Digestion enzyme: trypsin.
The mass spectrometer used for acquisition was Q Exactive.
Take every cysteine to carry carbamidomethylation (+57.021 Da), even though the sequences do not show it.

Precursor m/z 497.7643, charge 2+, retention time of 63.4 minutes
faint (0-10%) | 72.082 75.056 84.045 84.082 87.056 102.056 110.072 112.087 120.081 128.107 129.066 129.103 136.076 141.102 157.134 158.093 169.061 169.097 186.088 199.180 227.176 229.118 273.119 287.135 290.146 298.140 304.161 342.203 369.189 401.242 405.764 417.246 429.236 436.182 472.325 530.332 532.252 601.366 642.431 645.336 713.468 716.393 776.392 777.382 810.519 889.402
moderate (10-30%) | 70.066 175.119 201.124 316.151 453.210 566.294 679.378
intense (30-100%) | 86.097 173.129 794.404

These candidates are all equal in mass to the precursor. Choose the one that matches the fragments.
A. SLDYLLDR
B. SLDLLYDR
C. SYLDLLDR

It's B: SLDLLYDR. Matched b and y ion counts: 6 for A, 9 for B and 2 for C.

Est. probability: 0.99
Identified fragments: 86.097 imm L/I, 112.087 imm R-NH3, 136.076 imm Y, 158.093 y1-NH3, 173.129 a2, 175.119 y1, 199.180 internal-LL-CO, 201.124 b2, 227.176 internal-LL, 229.118 internal-LD, 273.119 y2-NH3, 290.146 y2, 298.140 b3-H2O, 316.151 b3, 342.203 internal-LDL, 401.242 a4, 429.236 b4, 436.182 y3-NH3, 453.210 y3, 566.294 y4, 679.378 y5, 776.392 y6-H2O, 777.382 y6-NH3, 794.404 y6
Apparently also in the isolation window: RPDYLEDALIER, charge 3, m/z 497.26; its peaks: 304.161 y2, 369.189 b3, 417.246 y3, 530.332 y4, 532.252 b4, 601.366 y5, 645.336 b5, 716.393 y6, 889.402 b7